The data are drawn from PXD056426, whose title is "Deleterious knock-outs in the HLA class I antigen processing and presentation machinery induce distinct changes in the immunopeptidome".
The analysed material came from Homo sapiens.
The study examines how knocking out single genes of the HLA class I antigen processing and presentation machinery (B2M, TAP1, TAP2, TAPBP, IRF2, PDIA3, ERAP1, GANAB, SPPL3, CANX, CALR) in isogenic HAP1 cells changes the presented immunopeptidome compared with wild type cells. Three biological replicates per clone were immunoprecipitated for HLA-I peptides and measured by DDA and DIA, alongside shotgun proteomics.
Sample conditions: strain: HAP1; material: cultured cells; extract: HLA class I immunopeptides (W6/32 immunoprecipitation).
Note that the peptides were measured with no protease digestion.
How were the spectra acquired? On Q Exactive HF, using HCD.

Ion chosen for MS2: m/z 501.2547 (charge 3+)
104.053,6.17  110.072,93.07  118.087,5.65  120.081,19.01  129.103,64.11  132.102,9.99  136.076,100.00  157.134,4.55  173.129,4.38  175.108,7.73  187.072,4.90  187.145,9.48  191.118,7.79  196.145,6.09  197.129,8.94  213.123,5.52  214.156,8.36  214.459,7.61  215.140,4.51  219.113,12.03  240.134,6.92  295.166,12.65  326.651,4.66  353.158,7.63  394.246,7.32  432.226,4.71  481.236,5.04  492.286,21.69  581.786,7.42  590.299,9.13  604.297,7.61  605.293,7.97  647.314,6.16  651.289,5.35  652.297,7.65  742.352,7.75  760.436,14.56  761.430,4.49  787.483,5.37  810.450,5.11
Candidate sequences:
* KEFAEHITNHYL - secure, 99%
Modifications: none | Elemental formula: C69H100N18O20 | Theoretical neutral mass: 1500.7361 Da | Precursor mass error: +4.1 ppm | Intensity explained: 59% | Bonds covered: 6 of 11 | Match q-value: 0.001 | Taxon: Homo sapiens | Precursor neutral mass: 1500.742 Da
Annotated peaks: 136.076 [Y immonium], 110.072 [H immonium], 120.081 [F immonium], 295.166 [y2], 219.113 [int FA], 132.102 [y1], 187.145 [int IT-CO], 197.129 [int IT-H2O], 605.293 [b5], 191.118 [int FA-CO], 742.352 [b6], 353.158 [int TNH], 604.297 [b10++], 240.134 [b2-H2O], 647.314 [y5], 432.226 [y3], 215.140 [int IT]